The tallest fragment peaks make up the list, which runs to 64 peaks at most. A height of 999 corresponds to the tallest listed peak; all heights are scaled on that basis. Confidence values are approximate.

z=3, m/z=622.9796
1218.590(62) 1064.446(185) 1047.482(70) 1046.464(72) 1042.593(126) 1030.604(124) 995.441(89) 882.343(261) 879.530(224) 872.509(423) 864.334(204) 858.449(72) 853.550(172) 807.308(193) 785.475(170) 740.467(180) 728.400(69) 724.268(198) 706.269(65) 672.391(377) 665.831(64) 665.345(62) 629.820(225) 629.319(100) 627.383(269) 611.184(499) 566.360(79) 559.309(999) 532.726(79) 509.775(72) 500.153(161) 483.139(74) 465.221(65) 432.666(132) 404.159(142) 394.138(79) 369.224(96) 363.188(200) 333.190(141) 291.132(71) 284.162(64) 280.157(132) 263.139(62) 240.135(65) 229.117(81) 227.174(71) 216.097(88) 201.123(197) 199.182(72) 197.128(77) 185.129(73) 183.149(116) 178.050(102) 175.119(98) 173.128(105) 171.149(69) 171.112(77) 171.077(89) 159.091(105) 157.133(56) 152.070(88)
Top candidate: C[Carbamidomethyl]HSDQ[Ammonia-loss]LTGLSLLPVSEK (prob. 75%)
Precursor neutral mass: 1865.917 Da
Identified fragments: 171.112 [GL internal] | 173.128 [LS-CO internal] | 197.128 [PV internal] | 199.182 [LL-CO internal] | 201.123 [LS internal] | 227.174 [LL internal] | 280.157 [y5^2] | 284.162 [PVS internal] | 363.188 [y3] | 404.159 [b7-H2O^2] | 432.666 [b8-H2O^2] | 500.153 [b4] | 532.726 [b10-H2O^2] | 559.309 [y5] | 611.184 [b5] | 672.391 [y6] | 706.269 [b6-H2O] | 724.268 [b6] | 785.475 [y7] | 807.308 [b7-H2O] | 864.334 [b8-H2O] | 872.509 [y8] | 882.343 [b8] | 1064.446 [b10-H2O]

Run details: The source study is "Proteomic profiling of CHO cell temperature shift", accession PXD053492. Species: Cricetulus griseus. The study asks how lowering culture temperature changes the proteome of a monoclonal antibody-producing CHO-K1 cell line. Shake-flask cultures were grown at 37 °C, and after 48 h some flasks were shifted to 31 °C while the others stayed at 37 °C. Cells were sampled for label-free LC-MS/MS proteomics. Experimental condition: strain: CHO-K1 (monoclonal antibody producing); material: cells; medium: SFM-II; treatment: temperature shift to 31 °C. The enzyme used for digestion was trypsin. Spectra were recorded on Orbitrap Eclipse using HCD fragmentation.